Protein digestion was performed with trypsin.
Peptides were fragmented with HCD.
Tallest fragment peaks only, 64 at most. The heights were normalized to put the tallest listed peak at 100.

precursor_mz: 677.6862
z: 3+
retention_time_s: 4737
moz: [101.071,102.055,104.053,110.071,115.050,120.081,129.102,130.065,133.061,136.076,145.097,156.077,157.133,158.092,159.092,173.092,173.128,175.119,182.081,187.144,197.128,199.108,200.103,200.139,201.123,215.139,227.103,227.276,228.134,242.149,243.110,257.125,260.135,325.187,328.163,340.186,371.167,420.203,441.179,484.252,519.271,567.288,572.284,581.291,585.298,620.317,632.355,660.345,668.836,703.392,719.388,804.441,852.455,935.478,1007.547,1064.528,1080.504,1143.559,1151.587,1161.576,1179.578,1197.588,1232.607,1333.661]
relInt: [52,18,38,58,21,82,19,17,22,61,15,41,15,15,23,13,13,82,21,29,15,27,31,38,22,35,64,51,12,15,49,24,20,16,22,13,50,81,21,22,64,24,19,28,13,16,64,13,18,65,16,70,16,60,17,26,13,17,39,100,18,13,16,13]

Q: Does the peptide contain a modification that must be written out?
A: Yes; carbamylation on the N-terminus.

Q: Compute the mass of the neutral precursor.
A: By the relation M = (m/z − 1.00728) × 3, M is 2030.037 Da.

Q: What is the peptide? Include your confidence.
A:
1. (+43.01)-AQQLTLTAPEMTALVGGMR: 0.85

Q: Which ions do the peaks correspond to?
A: imm. Q at 101.07, imm. E at 102.06, imm. M at 104.05, b1 at 115.05, int TA-CO at 145.10, y1-NH3 at 158.09, int TA at 173.09, y1 at 175.12, int LT-CO at 187.14, int LT-H2O at 197.13, int PE-CO at 199.11, int LT at 215.14, int PE at 227.10, int QL at 242.15, b2 at 243.11, int QQ at 257.13, b3 at 371.17, y4 at 420.20, b4 at 484.25, y5 at 519.27, b5-H2O at 567.29, y11-H2O(2+) at 572.28, y11(2+) at 581.29, b5 at 585.30, y6 at 632.36, y7 at 703.39, y8 at 804.44, b8-H2O at 852.46, y9 at 935.48, y10 at 1064.53, y11-H2O at 1143.56, y11 at 1161.58, y12 at 1232.61, y13 at 1333.66

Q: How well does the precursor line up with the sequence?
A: m/z (calc) = 677.6836; error = +3.9 ppm.

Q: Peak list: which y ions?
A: y1, y4, y5, y6, y7, y8, y9, y10, y11, y12 and y13.

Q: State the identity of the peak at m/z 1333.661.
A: Ion: y13. m/z: 1333.661. Corresponds to the last 13 residues (TAPEMTALVGGMR), charge 1+.